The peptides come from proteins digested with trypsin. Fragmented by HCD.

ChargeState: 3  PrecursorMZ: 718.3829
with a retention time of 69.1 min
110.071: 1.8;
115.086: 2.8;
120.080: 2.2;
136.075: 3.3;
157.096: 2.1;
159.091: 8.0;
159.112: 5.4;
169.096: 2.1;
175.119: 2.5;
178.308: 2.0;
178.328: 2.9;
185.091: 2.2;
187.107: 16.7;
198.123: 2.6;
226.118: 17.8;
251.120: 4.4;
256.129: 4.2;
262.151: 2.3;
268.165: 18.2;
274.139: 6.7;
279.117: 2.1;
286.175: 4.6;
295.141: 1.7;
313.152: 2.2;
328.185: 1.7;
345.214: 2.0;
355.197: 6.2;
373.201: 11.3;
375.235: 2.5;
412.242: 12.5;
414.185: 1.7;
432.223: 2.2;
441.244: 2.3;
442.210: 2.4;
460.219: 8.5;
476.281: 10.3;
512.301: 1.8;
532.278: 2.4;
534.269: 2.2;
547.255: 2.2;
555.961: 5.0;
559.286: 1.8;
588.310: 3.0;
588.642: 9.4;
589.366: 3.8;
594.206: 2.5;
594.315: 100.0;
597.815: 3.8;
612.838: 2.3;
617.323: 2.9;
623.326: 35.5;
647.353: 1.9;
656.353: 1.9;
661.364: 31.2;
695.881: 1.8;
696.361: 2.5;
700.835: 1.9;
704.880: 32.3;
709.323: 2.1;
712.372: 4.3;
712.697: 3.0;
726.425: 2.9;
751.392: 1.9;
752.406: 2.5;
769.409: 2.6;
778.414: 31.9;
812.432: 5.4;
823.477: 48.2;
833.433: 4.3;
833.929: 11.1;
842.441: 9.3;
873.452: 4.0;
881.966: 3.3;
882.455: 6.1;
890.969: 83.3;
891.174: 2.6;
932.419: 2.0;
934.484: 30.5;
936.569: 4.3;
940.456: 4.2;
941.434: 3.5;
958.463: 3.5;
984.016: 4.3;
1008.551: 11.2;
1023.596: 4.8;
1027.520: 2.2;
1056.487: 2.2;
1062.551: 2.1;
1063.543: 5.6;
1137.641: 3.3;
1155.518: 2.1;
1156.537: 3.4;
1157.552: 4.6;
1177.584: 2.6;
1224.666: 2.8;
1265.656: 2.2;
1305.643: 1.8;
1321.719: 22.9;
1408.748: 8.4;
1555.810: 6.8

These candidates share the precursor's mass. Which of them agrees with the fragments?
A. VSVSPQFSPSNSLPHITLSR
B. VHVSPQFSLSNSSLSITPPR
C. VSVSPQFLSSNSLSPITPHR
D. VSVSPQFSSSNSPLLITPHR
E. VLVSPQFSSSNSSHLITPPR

A

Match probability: 99%
Interpreted peaks:
ion	m/z
immonium H	110.07
immonium F	120.08
int SP-CO	157.10
a2	159.11
b2-H2O	169.10
y1	175.12
int SP	185.09
b2	187.11
int PQ-CO	198.12
int PQ	226.12
int SVS-H2O	256.13
y2	262.15
b3-H2O	268.17
int SVS	274.14
b3	286.18
int SPQ-H2O	295.14
int SPQ	313.15
b4-H2O	355.20
y3	375.24
y7++	412.24
int SPQF	460.22
y4	476.28
y9++	512.30
y5	589.37
y11++	612.84
y17+++	623.33
y18+++	656.35
y12++	661.36
y13-H2O++	695.88
y13-NH3++	696.36
y13++	704.88
precursor-H2O+++	712.37
y6	726.43
y14-H2O++	769.41
y14++	778.41
y7	823.48
y15-H2O++	833.43
y15-NH3++	833.93
y15++	842.44
y16-H2O++	881.97
y16-NH3++	882.46
y16++	890.97
y17++	934.48
y8	936.57
y18++	984.02
y9	1023.60
y10	1137.64
y11	1224.67
y12	1321.72
y13	1408.75
y14	1555.81